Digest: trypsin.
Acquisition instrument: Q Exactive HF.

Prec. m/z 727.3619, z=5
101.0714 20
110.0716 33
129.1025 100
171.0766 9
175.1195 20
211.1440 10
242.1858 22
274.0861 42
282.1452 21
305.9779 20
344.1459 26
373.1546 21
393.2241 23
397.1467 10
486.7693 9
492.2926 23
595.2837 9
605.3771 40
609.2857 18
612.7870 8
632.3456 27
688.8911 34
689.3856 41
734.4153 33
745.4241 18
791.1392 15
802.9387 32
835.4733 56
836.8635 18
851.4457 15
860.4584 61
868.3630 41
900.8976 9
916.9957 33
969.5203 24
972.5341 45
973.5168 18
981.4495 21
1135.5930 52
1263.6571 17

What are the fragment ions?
{"y14++": 860.4584, "y7+": 835.4733, "y9+": 1135.5930, "y8+": 972.5341, "b2+": 274.0861, "b8+": 868.3630, "y5+": 605.3771, "y11++": 688.8911, "imm. H": 110.0716, "y15++": 916.9957, "y6+": 734.4153, "y13++": 802.9387, "y10++": 632.3456, "internal LDD": 344.1459, "y4+": 492.2926, "y3+": 393.2241, "internal LK": 242.1858, "b9+": 981.4495, "b3+": 373.1546, "imm. Q": 101.0714, "y1+": 175.1195, "b5+": 609.2857, "b15++": 836.8635, "y12++": 745.4241, "y14-H2O++": 851.4457, "internal HGSD": 397.1467, "y8++": 486.7693, "b16++": 900.8976, "b11++": 612.7870}

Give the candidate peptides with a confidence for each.
[+42.0106]-AC[+57.0215]VVHGSDLKDMTSEQLDDILKYHTEIVFAR
Match probability: 0.90

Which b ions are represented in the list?
b2, b3, b5, b8, b9, b11, b15 and b16.

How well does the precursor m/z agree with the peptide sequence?
By calculation the m/z is 727.3603, which means an error of +2.2 ppm.

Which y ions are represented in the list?
y1, y3, y4, y5, y6, y7, y8, y9, y10, y11, y12, y13, y14 and y15.